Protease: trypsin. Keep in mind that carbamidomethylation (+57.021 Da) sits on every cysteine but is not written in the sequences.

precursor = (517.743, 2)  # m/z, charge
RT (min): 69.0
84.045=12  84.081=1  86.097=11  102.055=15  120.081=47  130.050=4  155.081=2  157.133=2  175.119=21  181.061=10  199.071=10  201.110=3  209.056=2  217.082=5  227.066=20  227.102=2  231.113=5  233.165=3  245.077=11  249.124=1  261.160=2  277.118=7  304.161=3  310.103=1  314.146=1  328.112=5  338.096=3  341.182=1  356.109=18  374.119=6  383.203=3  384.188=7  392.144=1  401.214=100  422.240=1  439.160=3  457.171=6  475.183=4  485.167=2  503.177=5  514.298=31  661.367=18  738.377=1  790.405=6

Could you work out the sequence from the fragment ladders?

Charge 2+ and m/z 517.743 put the neutral mass of the precursor at 1033.471 Da.

y series, C-terminal residue first, counted from water plus a proton (19.018):
y1 175.119: +156.101 = R
y2 304.161: +129.042 = E
y3 401.214: +97.053 = P
y4 514.298: +113.084 = L/I
y5 661.367: +147.069 = F
y6 790.405: +129.038 = E
Taking the last y ion from MH+ leaves 244.07 = a gap that may be D + E, or M(+15.99) + P (this step gives no order)

From a start of one proton (1.007), the b ions read from the N-terminal end:
b2 245.077: +244.070 = a gap that may be D + E, or M(+15.99) + P (this step gives no order)
b3 374.119: +129.042 = E

Reading, N- to C-terminus: [244.070]EFLPER (unresolved stretches are given as masses). L = Leu or Ile.

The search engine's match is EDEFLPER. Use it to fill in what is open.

ED accounts for the 244.070 gap (calc. 244.070).
Calculated mass 1033.472 Da; observed 1033.471 Da.

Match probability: 99%
Fragment annotation: 175.119 -> y1, 304.161 -> y2, 401.214 -> y3, 514.298 -> y4, 661.367 -> y5, 790.405 -> y6, 245.077 -> b2, 374.119 -> b3, 383.203 -> y3-H2O, 384.188 -> y3-NH3, 227.066 -> b2-H2O, 356.109 -> b3-H2O, 503.177 -> b4-H2O, 102.055 -> a1, 217.082 -> a2, 227.102 -> internal PE, 233.165 -> internal FL-CO, 249.124 -> internal EF-CO, 261.160 -> internal FL, 277.118 -> internal EF, 392.144 -> internal DEF, 84.045 -> immonium E-H2O, 86.097 -> immonium L/I, 120.081 -> immonium F